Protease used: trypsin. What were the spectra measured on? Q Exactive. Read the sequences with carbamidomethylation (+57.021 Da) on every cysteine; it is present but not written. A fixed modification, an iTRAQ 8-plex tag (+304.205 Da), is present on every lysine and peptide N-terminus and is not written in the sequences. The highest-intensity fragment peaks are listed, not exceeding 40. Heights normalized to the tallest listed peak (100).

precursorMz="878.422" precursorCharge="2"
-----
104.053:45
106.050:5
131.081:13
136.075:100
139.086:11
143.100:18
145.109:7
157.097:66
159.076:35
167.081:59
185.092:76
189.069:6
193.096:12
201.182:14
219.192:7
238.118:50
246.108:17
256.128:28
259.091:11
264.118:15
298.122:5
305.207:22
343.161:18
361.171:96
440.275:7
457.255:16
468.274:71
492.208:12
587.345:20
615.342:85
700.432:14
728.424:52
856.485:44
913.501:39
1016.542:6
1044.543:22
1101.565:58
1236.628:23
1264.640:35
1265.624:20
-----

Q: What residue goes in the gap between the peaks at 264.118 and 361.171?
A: The match is proline (P): gap 97.053, residue mass 97.053.

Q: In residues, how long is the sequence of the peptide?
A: Length: 13 residues.

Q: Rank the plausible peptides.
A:
1) YFLQGMGYMPSAS - 99%

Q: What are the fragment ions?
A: 104.053 (imm(M)) | 106.050 (y1) | 136.075 (imm(Y)) | 157.097 (int. PS-CO) | 159.076 (y2-H2O) | 167.081 (int. PS-H2O) | 185.092 (int. PS) | 189.069 (int. GM) | 238.118 (int. PSA-H2O) | 246.108 (y3-H2O) | 256.128 (int. PSA) | 264.118 (y3) | 343.161 (y4-H2O) | 361.171 (y4) | 440.275 (a1) | 468.274 (b1) | 492.208 (y5) | 587.345 (a2) | 615.342 (b2) | 700.432 (a3) | 728.424 (b3) | 856.485 (b4) | 913.501 (b5) | 1044.543 (b6) | 1101.565 (b7) | 1236.628 (a8) | 1264.640 (b8)

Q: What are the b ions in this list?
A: b1, b2, b3, b4, b5, b6, b7 and b8.